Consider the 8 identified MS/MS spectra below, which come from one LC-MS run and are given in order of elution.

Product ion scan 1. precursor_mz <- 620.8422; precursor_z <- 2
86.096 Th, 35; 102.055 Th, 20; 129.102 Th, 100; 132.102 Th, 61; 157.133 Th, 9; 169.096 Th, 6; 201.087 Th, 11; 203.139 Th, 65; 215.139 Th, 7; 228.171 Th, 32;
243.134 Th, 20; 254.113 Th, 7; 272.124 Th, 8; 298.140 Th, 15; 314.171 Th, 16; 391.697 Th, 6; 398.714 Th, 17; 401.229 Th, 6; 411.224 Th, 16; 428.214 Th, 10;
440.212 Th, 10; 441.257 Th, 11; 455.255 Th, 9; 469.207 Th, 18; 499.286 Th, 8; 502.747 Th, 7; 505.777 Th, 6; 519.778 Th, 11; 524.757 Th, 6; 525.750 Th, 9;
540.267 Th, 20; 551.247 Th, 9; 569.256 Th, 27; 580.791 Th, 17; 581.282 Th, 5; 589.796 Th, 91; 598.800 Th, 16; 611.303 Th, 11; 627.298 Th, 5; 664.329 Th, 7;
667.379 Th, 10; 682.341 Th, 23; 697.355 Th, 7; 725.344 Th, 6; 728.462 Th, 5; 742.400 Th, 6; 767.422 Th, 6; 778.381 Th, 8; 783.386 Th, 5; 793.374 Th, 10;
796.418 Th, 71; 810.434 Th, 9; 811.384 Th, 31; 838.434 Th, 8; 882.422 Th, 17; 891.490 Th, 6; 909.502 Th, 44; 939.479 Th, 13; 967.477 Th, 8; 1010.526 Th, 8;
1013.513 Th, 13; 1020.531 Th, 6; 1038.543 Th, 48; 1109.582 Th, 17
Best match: VKPSSPAELEAL
Estimated confidence: very strong, 99%
Other candidates: n/a
PTMs: none
Explained intensity: 57%
Interpreted peaks:
* 132.102 = y1
* 203.139 = y2
* 742.400 = y7
* 1013.513 = y10
* 228.171 = b2
* 499.286 = b5
* 667.379 = b7
* 796.418 = b8
* 398.714 = b8++
* 909.502 = b9
* 455.255 = b9++
* 1038.543 = b10
* 519.778 = b10++
* 1109.582 = b11
* 314.171 = y3-H2O
* 891.490 = b9-H2O
* 1020.531 = b10-H2O
* 169.096 = internal PA
* 201.087 = internal AE
* 215.139 = internal EL-CO
* 243.134 = internal EL
* 254.113 = internal PSS-H2O
* 272.124 = internal PSS
* 298.140 = internal PAE
* 411.224 = internal PAEL
* 440.212 = internal PSSPA
* 540.267 = internal PAELE
* 569.256 = internal PSSPAE
* 611.303 = internal PAELEA
* 86.096 = Imm-L/I
* 102.055 = Imm-E

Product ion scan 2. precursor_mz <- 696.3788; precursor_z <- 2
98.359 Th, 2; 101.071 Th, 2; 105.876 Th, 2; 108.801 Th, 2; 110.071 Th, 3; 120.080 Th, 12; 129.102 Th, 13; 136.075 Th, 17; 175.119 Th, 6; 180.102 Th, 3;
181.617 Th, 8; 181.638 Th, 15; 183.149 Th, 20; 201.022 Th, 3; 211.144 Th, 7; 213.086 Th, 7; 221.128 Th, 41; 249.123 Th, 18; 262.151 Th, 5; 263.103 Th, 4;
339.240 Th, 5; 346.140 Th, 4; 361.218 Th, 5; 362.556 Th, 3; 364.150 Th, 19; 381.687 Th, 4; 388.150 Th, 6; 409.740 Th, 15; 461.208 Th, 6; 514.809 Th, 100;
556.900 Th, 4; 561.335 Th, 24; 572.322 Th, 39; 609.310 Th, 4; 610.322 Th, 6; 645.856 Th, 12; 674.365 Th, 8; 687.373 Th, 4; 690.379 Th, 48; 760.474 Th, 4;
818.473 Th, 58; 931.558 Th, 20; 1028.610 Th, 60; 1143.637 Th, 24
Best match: TFDPIKESIVSR
Estimated confidence: very strong, 99%
Other candidates: n/a
PTMs: none
Explained intensity: 84%
Interpreted peaks:
* 175.119 = y1
* 262.151 = y2
* 361.218 = y3
* 561.335 = y5
* 690.379 = y6
* 818.473 = y7
* 409.740 = y7++
* 931.558 = y8
* 1028.610 = y9
* 514.809 = y9++
* 1143.637 = y10
* 572.322 = y10++
* 645.856 = y11++
* 249.123 = b2
* 364.150 = b3
* 461.208 = b4
* 346.140 = b3-H2O
* 221.128 = a2
* 687.373 = precursor-H2O++
* 183.149 = internal PI-CO
* 211.144 = internal PI
* 213.086 = internal DP
* 263.103 = internal FD
* 339.240 = internal PIK
* 120.080 = Imm-F

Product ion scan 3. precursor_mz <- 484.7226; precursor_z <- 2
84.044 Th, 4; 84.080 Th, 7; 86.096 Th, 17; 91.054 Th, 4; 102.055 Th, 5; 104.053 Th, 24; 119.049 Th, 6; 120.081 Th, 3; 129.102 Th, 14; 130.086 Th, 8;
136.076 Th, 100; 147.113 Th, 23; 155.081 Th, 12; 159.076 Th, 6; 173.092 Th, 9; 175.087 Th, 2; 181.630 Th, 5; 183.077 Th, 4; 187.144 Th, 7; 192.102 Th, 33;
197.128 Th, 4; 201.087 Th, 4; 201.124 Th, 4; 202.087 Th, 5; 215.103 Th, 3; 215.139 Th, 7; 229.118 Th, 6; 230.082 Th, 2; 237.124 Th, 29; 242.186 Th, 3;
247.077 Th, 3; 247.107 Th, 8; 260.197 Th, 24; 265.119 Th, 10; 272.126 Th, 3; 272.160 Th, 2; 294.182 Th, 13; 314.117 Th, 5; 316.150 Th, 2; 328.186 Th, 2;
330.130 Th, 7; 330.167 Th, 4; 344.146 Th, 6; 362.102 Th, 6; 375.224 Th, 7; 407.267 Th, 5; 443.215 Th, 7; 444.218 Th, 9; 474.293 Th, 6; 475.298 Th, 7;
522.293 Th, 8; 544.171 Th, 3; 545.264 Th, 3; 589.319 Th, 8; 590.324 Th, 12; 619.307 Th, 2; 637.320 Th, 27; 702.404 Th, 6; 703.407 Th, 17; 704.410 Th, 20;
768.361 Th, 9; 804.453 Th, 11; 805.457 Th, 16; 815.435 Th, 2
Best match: EAMDDLFK
Estimated confidence: very strong, 99%
Other candidates: n/a
PTMs: none
Explained intensity: 32%
Interpreted peaks:
* 147.113 = y1
* 294.182 = y2
* 407.267 = y3
* 522.293 = y4
* 637.320 = y5
* 768.361 = y6
* 201.087 = b2
* 129.102 = y1-H2O
* 130.086 = y1-NH3
* 619.307 = y5-H2O
* 183.077 = b2-H2O
* 314.117 = b3-H2O
* 544.171 = b5-H2O
* 102.055 = a1
* 173.092 = a2
* 344.146 = internal DDL
* 362.102 = internal MDD
* 84.044 = Imm-E-H2O
* 84.080 = Imm-K-NH3
* 86.096 = Imm-L/I
* 104.053 = Imm-M
* 120.081 = Imm-F

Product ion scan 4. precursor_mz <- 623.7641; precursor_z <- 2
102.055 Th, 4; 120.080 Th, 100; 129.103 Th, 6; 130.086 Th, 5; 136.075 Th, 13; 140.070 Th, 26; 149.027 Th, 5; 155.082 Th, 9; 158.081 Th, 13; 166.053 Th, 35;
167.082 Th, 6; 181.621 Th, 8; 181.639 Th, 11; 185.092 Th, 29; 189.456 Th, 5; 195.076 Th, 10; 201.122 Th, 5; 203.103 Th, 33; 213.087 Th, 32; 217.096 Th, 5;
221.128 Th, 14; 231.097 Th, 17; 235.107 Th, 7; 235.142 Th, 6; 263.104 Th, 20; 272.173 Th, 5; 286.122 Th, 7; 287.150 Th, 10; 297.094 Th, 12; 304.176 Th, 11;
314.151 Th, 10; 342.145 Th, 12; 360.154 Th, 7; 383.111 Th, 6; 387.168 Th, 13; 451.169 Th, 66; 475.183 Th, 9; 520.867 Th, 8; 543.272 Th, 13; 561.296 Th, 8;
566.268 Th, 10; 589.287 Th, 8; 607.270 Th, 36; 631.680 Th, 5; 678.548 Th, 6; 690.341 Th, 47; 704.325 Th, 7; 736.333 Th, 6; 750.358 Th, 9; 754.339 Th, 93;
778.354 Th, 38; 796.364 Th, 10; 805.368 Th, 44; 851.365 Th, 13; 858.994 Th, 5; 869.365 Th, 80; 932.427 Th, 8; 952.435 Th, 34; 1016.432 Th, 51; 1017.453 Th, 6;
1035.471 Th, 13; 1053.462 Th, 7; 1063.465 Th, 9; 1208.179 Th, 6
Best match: ETFDFRPGMM[+15.9949]
Estimated confidence: very strong, 99%
Other candidates: n/a
PTMs: oxidation on M10
Explained intensity: 72%
Interpreted peaks:
* 166.053 = y1
* 297.094 = y2
* 451.169 = y4
* 607.270 = y5
* 754.339 = y6
* 869.365 = y7
* 1016.432 = y8
* 231.097 = b2
* 796.364 = b6
* 387.168 = y4-CH4SO
* 543.272 = y5-CH4SO
* 690.341 = y6-CH4SO
* 805.368 = y7-CH4SO
* 952.435 = y8-CH4SO
* 213.087 = b2-H2O
* 360.154 = b3-H2O
* 475.183 = b4-H2O
* 778.354 = b6-H2O
* 932.427 = b8-H2O
* 1063.465 = b9-H2O
* 102.055 = a1
* 203.103 = a2
* 155.082 = internal PG
* 235.107 = internal FD-CO
* 263.104 = internal FD
* 286.122 = internal PGM
* 304.176 = internal FR
* 120.080 = Imm-F

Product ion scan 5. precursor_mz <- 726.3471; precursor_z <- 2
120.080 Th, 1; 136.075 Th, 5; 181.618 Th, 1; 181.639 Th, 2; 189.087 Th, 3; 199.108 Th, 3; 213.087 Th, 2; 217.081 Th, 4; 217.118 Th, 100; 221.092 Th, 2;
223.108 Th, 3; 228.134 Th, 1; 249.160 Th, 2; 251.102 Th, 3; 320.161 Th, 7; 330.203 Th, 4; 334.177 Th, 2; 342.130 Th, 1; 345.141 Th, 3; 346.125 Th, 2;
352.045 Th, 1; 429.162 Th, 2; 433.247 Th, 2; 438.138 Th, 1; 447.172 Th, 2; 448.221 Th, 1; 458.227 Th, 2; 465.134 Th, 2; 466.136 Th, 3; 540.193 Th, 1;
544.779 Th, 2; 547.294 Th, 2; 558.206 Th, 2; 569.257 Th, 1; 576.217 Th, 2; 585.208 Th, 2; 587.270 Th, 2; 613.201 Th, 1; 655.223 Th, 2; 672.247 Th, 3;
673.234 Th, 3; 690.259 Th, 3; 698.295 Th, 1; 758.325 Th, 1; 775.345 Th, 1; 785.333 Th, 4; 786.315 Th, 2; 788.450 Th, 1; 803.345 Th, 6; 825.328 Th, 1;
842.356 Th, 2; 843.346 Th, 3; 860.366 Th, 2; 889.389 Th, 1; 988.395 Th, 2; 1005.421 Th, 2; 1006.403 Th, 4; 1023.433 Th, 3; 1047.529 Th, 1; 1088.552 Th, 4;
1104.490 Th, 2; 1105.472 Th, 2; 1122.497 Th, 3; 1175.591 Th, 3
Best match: SEETENIGYVIPT
Estimated confidence: very strong, 99%
Other candidates: n/a
PTMs: none
Explained intensity: 79%
Interpreted peaks:
* 217.118 = y2
* 330.203 = y3
* 217.081 = b2
* 346.125 = b3
* 447.172 = b4
* 576.217 = b5
* 690.259 = b6
* 803.345 = b7
* 860.366 = b8
* 1023.433 = b9
* 1122.497 = b10
* 199.108 = y2-H2O
* 429.162 = b4-H2O
* 558.206 = b5-H2O
* 672.247 = b6-H2O
* 673.234 = b6-NH3
* 785.333 = b7-H2O
* 786.315 = b7-NH3
* 842.356 = b8-H2O
* 843.346 = b8-NH3
* 1005.421 = b9-H2O
* 1006.403 = b9-NH3
* 1104.490 = b10-H2O
* 1105.472 = b10-NH3
* 189.087 = a2
* 775.345 = a7
* 221.092 = internal GY
* 228.134 = internal NI
* 320.161 = internal GYV
* 334.177 = internal IGY
* 345.141 = internal TEN
* 433.247 = internal IGYV
* 448.221 = internal NIGY
* 458.227 = internal TENI
* 136.075 = Imm-Y

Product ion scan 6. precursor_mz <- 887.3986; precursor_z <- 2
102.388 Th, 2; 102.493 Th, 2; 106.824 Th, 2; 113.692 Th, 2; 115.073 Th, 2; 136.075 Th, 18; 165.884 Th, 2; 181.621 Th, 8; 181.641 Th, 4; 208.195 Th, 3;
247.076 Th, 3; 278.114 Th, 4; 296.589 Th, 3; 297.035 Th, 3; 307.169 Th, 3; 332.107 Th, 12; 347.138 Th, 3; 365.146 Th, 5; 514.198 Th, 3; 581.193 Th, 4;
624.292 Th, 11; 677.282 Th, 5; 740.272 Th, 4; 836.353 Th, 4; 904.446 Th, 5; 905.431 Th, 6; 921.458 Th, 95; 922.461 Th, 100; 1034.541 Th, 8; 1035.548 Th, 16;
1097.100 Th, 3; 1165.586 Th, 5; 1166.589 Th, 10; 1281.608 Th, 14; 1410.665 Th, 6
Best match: GGYSEDMIPTVGFNMR
Estimated confidence: strong, 90%
Other candidates: n/a
PTMs: none
Explained intensity: 69%
Interpreted peaks:
* 624.292 = y5
* 921.458 = y8
* 1034.541 = y9
* 1165.586 = y10
* 278.114 = b3
* 365.146 = b4
* 347.138 = b4-H2O
* 247.076 = internal DM
* 332.107 = internal SED
* 136.075 = Imm-Y
* 922.461 = y8 isotope

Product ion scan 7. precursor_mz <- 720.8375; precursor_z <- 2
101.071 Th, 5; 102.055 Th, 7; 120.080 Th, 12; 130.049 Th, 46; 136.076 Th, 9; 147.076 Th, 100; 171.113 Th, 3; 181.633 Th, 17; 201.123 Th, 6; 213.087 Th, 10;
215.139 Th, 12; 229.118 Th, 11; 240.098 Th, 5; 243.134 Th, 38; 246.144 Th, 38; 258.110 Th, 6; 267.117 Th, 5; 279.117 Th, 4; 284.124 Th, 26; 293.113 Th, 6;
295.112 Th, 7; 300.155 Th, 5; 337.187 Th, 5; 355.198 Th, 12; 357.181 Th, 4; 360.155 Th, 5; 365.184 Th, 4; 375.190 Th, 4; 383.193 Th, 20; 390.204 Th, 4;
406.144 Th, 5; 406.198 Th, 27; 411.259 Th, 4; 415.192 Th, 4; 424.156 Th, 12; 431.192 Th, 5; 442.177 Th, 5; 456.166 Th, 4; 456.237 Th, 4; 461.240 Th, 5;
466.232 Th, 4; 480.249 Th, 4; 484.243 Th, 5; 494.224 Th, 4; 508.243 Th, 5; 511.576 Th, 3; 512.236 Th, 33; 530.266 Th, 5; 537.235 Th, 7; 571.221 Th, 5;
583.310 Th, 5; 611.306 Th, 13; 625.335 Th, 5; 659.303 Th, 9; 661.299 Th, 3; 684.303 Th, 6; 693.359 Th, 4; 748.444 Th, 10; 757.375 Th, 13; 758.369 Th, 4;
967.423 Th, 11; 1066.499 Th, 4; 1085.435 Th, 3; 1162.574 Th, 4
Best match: IEYMFPDAVEVQ
Estimated confidence: very strong, 99%
Other candidates: n/a
PTMs: none
Explained intensity: 77%
Interpreted peaks:
* 147.076 = y1
* 246.144 = y2
* 375.190 = y3
* 757.375 = y7
* 243.134 = b2
* 406.198 = b3
* 537.235 = b4
* 684.303 = b5
* 967.423 = b8
* 1066.499 = b9
* 130.049 = y1-NH3
* 229.118 = y2-NH3
* 357.181 = y3-H2O
* 456.237 = y4-H2O
* 215.139 = a2
* 171.113 = internal AV
* 213.087 = internal PD
* 267.117 = internal YM-CO
* 279.117 = internal MF
* 284.124 = internal PDA
* 293.113 = internal EY
* 295.112 = internal YM
* 300.155 = internal AVE
* 360.155 = internal FPD
* 383.193 = internal PDAV
* 406.144 = internal EYM-H2O
* 424.156 = internal EYM
* 431.192 = internal FPDA
* 442.177 = internal YMF
* 512.236 = internal PDAVE
* 571.221 = internal EYMF
* 611.306 = internal PDAVEV
* 101.071 = Imm-Q
* 102.055 = Imm-E
* 120.080 = Imm-F
* 136.076 = Imm-Y

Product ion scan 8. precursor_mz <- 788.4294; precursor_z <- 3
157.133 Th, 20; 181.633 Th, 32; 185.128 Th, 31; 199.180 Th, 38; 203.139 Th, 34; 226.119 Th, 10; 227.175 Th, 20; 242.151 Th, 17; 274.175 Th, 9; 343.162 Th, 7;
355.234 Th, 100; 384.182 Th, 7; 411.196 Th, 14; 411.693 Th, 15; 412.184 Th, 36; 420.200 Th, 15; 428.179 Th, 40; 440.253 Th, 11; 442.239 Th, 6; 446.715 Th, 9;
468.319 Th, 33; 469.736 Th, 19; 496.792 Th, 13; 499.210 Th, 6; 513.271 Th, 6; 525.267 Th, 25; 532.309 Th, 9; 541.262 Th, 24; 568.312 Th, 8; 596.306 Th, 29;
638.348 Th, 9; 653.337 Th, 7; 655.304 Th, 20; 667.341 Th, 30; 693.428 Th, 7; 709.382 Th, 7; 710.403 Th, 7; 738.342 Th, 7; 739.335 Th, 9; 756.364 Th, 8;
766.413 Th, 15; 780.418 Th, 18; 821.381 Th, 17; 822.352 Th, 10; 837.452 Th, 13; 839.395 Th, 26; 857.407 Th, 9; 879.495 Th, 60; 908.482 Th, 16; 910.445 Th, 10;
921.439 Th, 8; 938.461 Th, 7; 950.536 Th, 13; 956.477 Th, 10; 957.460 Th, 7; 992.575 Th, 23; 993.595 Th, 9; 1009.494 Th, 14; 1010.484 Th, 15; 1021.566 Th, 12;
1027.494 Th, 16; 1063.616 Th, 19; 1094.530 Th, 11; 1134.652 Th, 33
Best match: IIQLPQGELAAPTNDINTTVALA
Estimated confidence: strong, 90%
Other candidates: n/a
PTMs: none
Explained intensity: 51%
Interpreted peaks:
* 203.139 = y2
* 274.175 = y3
* 227.175 = b2
* 355.234 = b3
* 468.319 = b4
* 693.428 = b6
* 879.495 = b8
* 992.575 = b9
* 1063.616 = b10
* 1134.652 = b11
* 185.128 = y2-H2O
* 199.180 = a2
* 343.162 = internal NDI
* 412.184 = internal PQGE
* 428.179 = internal PTND
* 525.267 = internal PQGEL
* 541.262 = internal PTNDI
* 596.306 = internal PQGELA
* 655.304 = internal PTNDIN

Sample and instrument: Organism(s): Arabidopsis thaliana. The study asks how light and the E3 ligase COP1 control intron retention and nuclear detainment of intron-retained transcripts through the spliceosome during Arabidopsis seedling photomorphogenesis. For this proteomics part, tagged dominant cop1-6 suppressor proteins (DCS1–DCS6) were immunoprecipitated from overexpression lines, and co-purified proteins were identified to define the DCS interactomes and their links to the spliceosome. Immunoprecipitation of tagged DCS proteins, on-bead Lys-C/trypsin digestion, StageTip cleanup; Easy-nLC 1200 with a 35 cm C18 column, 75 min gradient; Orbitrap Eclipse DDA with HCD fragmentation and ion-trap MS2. The proteins were cleaved with trypsin. Which fragmentation method? HCD.